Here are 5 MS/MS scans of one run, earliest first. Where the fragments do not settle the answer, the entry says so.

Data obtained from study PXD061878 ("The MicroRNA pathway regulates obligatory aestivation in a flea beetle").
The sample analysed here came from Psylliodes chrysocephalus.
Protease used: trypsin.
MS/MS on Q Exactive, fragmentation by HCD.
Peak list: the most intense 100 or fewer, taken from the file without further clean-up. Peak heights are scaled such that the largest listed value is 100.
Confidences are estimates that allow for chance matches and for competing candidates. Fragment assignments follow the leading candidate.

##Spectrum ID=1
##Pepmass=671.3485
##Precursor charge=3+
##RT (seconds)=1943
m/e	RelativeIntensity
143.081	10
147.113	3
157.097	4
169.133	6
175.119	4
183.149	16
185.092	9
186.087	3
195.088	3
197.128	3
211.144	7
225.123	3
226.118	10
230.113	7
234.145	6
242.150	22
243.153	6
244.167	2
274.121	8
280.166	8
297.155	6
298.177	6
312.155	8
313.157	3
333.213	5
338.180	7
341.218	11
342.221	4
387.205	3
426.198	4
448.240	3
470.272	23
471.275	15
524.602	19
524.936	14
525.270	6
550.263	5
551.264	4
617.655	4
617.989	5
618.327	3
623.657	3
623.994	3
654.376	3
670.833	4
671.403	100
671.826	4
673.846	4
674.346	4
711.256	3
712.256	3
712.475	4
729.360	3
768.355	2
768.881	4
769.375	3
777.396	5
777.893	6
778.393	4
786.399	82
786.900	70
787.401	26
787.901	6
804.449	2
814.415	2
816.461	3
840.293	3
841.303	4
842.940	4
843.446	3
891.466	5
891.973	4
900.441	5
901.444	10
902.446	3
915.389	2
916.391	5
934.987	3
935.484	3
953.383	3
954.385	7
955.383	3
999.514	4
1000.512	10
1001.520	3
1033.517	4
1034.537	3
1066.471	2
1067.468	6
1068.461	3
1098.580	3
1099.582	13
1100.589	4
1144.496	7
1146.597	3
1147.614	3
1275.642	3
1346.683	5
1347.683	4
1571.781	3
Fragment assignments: 143.081: b2+ | 147.113: y1+ | 230.113: b3+ | 234.145: y2+ | 280.166: int SPI-H2O | 297.155: int PQA | 298.177: int SPI | 333.213: y3+ | 426.198: int PQAE | 448.240: y4+ | 623.657: y17+++ | 623.994: y17+++ isotope | 673.846: y12++ | 674.346: y12++ isotope | 729.360: y13-NH3++ | 777.396: y14-H2O++ | 777.893: y14-NH3++ | 778.393: y14-NH3++ isotope | 786.399: y14++ | 786.900: y14++ isotope | 787.401: y14++ 2nd isotope | 787.901: y14++ 3rd isotope | 804.449: y7+ | 842.940: y15++ | 843.446: y15++ isotope | 891.466: y16++ | 891.973: y16++ isotope | 934.987: y17++ | 935.484: y17++ isotope | 1033.517: y9+ | 1146.597: y10+ | 1275.642: y11+ | 1346.683: y12+ | 1347.683: y12+ isotope | 1571.781: y14+
Candidate: AASPIPQAELNDEKVDVSK as its M+1 isotope
Estimated confidence: confident, 99%
Not ruled out: -

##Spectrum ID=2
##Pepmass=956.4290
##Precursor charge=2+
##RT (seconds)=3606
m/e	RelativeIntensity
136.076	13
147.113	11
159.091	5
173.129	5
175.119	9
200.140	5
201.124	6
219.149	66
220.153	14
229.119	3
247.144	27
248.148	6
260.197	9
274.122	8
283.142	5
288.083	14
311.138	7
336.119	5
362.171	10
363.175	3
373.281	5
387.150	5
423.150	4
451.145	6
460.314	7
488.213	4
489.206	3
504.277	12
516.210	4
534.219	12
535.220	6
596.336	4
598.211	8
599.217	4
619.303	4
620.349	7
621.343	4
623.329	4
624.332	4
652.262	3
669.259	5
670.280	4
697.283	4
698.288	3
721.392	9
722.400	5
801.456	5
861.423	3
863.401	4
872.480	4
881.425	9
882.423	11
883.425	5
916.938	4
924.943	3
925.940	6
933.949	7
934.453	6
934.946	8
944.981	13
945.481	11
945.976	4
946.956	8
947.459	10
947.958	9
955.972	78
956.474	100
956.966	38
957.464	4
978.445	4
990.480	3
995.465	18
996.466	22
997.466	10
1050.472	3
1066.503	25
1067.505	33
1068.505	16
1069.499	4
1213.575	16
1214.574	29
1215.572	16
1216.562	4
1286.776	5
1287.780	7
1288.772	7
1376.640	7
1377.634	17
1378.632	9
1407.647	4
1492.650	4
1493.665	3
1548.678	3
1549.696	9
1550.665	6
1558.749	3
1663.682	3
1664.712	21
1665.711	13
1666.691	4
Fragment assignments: 136.076: Y immonium | 147.113: y1+ | 219.149: a2+ | 220.153: a2+ isotope | 247.144: b2+ | 248.148: b2+ isotope | 260.197: y2+ | 288.083: int DGD | 336.119: int GDY | 362.171: b3+ | 363.175: b3+ isotope | 373.281: y3+ | 387.150: int VDGD | 451.145: int DGDY | 460.314: y4+ | 516.210: b5-H2O+ | 534.219: b5+ | 535.220: b5+ isotope | 620.349: y5+ | 697.283: b6+ | 698.288: b6+ isotope | 721.392: y6+ | 722.400: y6+ isotope | 881.425: y7+ | 882.423: y7+ isotope | 883.425: y7+ 2nd isotope | 978.445: y8-NH3+ | 995.465: y8+ | 996.466: y8+ isotope | 997.466: y8+ 2nd isotope | 1066.503: y9+ | 1067.505: y9+ isotope | 1068.505: y9+ 2nd isotope | 1213.575: y10+ | 1214.574: y10+ isotope | 1215.572: y10+ 2nd isotope | 1376.640: y11+ | 1377.634: y11+ isotope | 1378.632: y11+ 2nd isotope | 1548.678: y13+
Candidate: FVDGDYFANC[Carbamidomethyl]TC[Carbamidomethyl]SLIK as its M+2 isotope
Estimated confidence: confident, 99%
Not ruled out: -

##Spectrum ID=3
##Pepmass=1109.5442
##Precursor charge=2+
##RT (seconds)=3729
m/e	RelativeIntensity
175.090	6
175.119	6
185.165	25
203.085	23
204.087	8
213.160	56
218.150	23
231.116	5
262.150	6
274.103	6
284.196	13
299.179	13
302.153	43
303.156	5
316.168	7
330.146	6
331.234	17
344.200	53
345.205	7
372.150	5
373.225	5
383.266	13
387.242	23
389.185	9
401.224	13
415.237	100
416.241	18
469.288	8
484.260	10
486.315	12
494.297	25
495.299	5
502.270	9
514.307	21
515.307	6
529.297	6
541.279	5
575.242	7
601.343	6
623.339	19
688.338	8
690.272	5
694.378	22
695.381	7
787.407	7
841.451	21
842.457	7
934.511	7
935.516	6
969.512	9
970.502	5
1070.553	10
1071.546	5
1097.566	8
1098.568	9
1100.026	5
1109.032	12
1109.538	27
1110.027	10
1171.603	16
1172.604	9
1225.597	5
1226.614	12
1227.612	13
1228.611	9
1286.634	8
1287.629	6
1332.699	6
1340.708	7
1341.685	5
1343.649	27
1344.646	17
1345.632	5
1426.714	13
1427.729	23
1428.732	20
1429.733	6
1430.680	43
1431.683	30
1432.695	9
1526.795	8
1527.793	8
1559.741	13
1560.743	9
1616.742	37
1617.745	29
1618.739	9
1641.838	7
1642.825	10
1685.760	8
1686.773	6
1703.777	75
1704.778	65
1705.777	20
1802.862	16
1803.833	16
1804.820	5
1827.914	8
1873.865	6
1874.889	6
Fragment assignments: 175.090: int MA-CO | 185.165: a2+ | 203.085: int MA | 204.087: int MA isotope | 213.160: b2+ | 218.150: y2+ | 231.116: int VM | 274.103: int SGE | 302.153: int VMA | 303.156: int VMA isotope | 331.234: y3+ | 344.200: b3+ | 345.205: b3+ isotope | 387.242: a4+ | 389.185: int MAVS | 401.224: int VMAV | 415.237: b4+ | 416.241: b4+ isotope | 486.315: a5+ | 494.297: y4+ | 495.299: y4+ isotope | 514.307: b5+ | 515.307: b5+ isotope | 601.343: b6+ | 623.339: y5+ | 694.378: y6+ | 695.381: y6+ isotope | 787.407: b8+ | 841.451: y7+ | 842.457: y7+ isotope | 969.512: y8+ | 1070.553: y9+ | 1100.026: precursor-H2O++ | 1171.603: y10+ | 1172.604: y10+ isotope | 1286.634: y11+ | 1287.629: y11+ isotope | 1343.649: y12+ | 1344.646: y12+ isotope | 1430.680: y13+ | 1431.683: y13+ isotope | 1432.695: y13+ 2nd isotope | 1559.741: y14+ | 1560.743: y14+ isotope | 1616.742: y15+ | 1617.745: y15+ isotope | 1618.739: y15+ 2nd isotope | 1685.760: y16-H2O+ | 1686.773: y16-H2O+ isotope | 1703.777: y16+ | 1704.778: y16+ isotope | 1705.777: y16+ 2nd isotope | 1802.862: y17+ | 1873.865: y18+
Candidate: LVMAVSGESGDTTQFAEYIAK as its M+1 isotope
Estimated confidence: confident, 99%
Not ruled out: -

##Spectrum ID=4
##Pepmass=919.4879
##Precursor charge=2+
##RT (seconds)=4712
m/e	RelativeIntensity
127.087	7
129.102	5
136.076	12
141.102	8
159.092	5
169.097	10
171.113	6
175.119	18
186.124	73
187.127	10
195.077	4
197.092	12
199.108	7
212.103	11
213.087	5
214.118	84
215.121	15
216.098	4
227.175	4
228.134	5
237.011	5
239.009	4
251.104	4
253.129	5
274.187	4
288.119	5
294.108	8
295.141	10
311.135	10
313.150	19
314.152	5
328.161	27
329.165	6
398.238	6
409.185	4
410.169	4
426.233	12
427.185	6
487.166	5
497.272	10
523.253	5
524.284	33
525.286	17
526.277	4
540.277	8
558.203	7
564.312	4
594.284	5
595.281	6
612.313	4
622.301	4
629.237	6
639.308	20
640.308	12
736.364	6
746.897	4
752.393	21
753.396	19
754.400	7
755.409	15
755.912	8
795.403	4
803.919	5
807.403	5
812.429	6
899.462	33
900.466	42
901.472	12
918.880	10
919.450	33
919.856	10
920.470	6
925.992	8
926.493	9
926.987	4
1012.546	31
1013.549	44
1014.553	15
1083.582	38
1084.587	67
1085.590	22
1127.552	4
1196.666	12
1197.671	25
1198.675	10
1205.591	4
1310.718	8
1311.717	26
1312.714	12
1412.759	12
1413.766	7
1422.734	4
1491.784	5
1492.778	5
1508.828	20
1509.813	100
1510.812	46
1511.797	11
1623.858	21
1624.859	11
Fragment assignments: 136.076: Y immonium | 171.113: int PT-CO | 175.119: y1+ | 186.124: a2+ | 187.127: a2+ isotope | 197.092: b2-NH3+ | 199.108: int PT | 212.103: int NP | 214.118: b2+ | 215.121: b2+ isotope | 216.098: int TN | 228.134: int NL | 251.104: int SY | 274.187: y2+ | 295.141: int NPT-H2O | 311.135: b3-NH3+ | 313.150: int NPT | 314.152: int NPT isotope | 328.161: b3+ | 329.165: b3+ isotope | 426.233: int PTNL | 497.272: int PTNLA | 524.284: y4+ | 525.286: y4+ isotope | 639.308: y5+ | 640.308: y5+ isotope | 736.364: b7-NH3+ | 752.393: y6+ | 753.396: y6+ isotope | 754.400: y6+ 2nd isotope | 807.403: b8-NH3+ | 899.462: y7+ | 900.466: y7+ isotope | 901.472: y7+ 2nd isotope | 1012.546: y8+ | 1013.549: y8+ isotope | 1014.553: y8+ 2nd isotope | 1083.582: y9+ | 1084.587: b10+ | 1085.590: b10+ isotope | 1196.666: y10+ | 1197.671: b11+ | 1198.675: b11+ isotope | 1310.718: y11+ | 1311.717: y11+ isotope | 1312.714: y11+ 2nd isotope | 1491.784: y13-NH3+ | 1492.778: y13-NH3+ isotope
Candidate: NVNPTNLALFIDSYVR as its M+2 isotope
Estimated confidence: tentative, 50%
Not ruled out: NVNPTN[Deamidated]LALFIDSYVR as its M+1 isotope (tentative, 45%)

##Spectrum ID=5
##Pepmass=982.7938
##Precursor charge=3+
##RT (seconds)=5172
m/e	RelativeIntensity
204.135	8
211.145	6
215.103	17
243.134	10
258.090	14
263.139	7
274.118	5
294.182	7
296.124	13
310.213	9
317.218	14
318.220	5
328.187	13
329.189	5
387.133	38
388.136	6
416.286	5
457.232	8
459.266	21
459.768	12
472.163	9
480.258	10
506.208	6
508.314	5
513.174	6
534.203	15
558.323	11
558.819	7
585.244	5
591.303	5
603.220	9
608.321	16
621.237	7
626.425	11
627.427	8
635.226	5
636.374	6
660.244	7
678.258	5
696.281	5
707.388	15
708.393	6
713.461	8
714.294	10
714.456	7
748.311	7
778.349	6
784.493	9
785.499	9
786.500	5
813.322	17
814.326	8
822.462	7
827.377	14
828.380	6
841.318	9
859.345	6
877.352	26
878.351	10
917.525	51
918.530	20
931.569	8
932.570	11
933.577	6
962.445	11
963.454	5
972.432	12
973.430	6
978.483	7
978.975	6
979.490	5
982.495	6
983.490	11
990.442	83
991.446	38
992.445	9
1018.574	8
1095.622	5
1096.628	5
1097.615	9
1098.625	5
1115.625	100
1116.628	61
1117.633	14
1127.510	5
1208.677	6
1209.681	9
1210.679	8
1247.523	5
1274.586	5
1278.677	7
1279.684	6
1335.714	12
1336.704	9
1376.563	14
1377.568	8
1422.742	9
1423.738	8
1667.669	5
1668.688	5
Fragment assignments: 211.145: int IP | 243.134: int IE | 258.090: int PC[Carbamidomethyl] | 294.182: y2+ | 310.213: int PIV | 387.133: int PC[Carbamidomethyl]E | 388.136: int PC[Carbamidomethyl]E isotope | 459.266: y7++ | 459.768: y7++ isotope | 480.258: y3+ | 508.314: int PTPIV | 534.203: int PC[Carbamidomethyl]EF | 558.323: y9++ | 591.303: y4-NH3+ | 608.321: y4+ | 621.237: int PC[Carbamidomethyl]EFS | 635.226: b6+ | 636.374: int PTPIVQ | 678.258: int PC[Carbamidomethyl]EFSG | 707.388: y5+ | 708.393: y5+ isotope | 748.311: b7+ | 859.345: b8-H2O+ | 877.352: b8+ | 878.351: b8+ isotope | 917.525: y7+ | 918.530: y7+ isotope | 962.445: a9+ | 963.454: a9+ isotope | 972.432: b9-H2O+ | 973.430: b9-H2O+ isotope | 978.483: y16++ | 990.442: b9+ | 991.446: b9+ isotope | 992.445: b9+ 2nd isotope | 1018.574: y8+ | 1097.615: y9-H2O+ | 1098.625: y9-H2O+ isotope | 1115.625: y9+ | 1116.628: y9+ isotope | 1117.633: y9+ 2nd isotope | 1247.523: b11+ | 1278.677: y10+ | 1279.684: y10+ isotope | 1335.714: y11+ | 1376.563: b12+ | 1377.568: b12+ isotope | 1422.742: y12+ | 1423.738: y12+ isotope | 1667.669: b15+
Candidate: YPDGSDIEIPC[Carbamidomethyl]EFSGYPTPIVQWFK as its M+1 isotope
Estimated confidence: confident, 99%
Not ruled out: -